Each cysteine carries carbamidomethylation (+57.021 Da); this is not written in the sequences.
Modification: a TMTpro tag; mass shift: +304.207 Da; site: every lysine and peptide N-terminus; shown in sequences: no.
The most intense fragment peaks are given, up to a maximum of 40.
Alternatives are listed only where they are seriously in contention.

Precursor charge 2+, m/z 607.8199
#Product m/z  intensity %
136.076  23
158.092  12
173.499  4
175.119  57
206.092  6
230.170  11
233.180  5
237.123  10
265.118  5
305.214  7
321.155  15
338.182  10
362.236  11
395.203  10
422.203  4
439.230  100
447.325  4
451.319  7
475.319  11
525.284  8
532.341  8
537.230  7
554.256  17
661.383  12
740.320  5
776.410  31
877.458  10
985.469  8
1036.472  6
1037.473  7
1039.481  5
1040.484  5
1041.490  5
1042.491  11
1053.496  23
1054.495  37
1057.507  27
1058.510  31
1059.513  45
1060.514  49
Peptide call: GLGEDTYR
Confidence in the match: 99%
PTMs: only the fixed ones
Chemical formula: C46[13C]7H84N12[15N]2O18
Bonds covered: 7 of 7
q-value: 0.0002
Protein: Mitochondrial glutamate carrier 2 (Slc25a18, Q505J6)
Protein positions: 260-267
Protein's organism: Rattus norvegicus
Measured neutral mass: 1213.625 Da
Fragment ions: y3 at 439.23, y1 at 175.12, b5 at 776.41, Imm-Y at 136.08, y4 at 554.26, y2-NH3 at 321.16, y1-NH3 at 158.09, b4 at 661.38, b1 at 362.24, b2 at 475.32, y2 at 338.18, b6 at 877.46, TY-CO internal at 237.12, b3 at 532.34, cleaved tag at 305.21, y4-NH3 at 537.23, y6 at 740.32, TY internal at 265.12, y3-NH3 at 422.20, a2 at 447.33

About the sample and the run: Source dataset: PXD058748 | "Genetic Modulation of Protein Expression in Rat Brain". This one is from Rattus norvegicus. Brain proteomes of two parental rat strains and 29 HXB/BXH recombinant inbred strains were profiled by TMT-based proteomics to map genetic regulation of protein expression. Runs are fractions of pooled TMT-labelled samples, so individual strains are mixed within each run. Sample conditions: material: whole brain. The digesting enzyme was trypsin. Peptides were fragmented with HCD and the spectra were recorded on Orbitrap Fusion.